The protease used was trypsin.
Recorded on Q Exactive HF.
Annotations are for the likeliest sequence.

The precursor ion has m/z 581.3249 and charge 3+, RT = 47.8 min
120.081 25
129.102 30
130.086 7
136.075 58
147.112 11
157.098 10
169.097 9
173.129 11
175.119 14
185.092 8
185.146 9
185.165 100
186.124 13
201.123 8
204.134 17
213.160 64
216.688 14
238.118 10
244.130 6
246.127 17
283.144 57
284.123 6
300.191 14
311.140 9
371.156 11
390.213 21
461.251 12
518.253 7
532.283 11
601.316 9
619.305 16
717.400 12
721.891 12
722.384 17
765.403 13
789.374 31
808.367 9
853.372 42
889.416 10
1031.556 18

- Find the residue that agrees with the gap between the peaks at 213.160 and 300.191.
  The distance between the peaks is 87.031, which fits the residue mass of serine (S), 87.032.

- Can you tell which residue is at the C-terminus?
  The residue is lysine (K).

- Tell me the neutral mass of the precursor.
  1740.953 Da [(m/z − 1.00728) × 3].

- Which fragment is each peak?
  * 129.10 = y1-H2O+
* 130.09 = y1-NH3+
* 147.11 = y1+
* 157.10 = internal SP-CO
* 169.10 = internal PA
* 173.13 = internal LS-CO
* 185.09 = internal SP
* 185.17 = a2+
* 186.12 = y2-H2O+
* 201.12 = internal LS
* 204.13 = y2+
* 213.16 = b2+
* 244.13 = internal DK
* 284.12 = internal PAD
* 300.19 = b3+
* 371.16 = internal SPAD
* 390.21 = y3+
* 461.25 = y4+
* 532.28 = y5+
* 717.40 = y6+
* 721.89 = y13++
* 765.40 = y14++
* 1031.56 = y9+

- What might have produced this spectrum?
  VLSPADKTNVK[Carbamidomethyl]AAWGK
Confidence in the match: 0.90

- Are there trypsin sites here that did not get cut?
  The sequence shows 1: after K7.

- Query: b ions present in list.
  b2 and b3.

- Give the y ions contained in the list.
  y1, y2, y3, y4, y5, y6, y9, y13 and y14.

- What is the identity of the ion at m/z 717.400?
  The signal at m/z 717.400 corresponds to y6+, namely the last 6 residues (KAAWGK), charge 1+.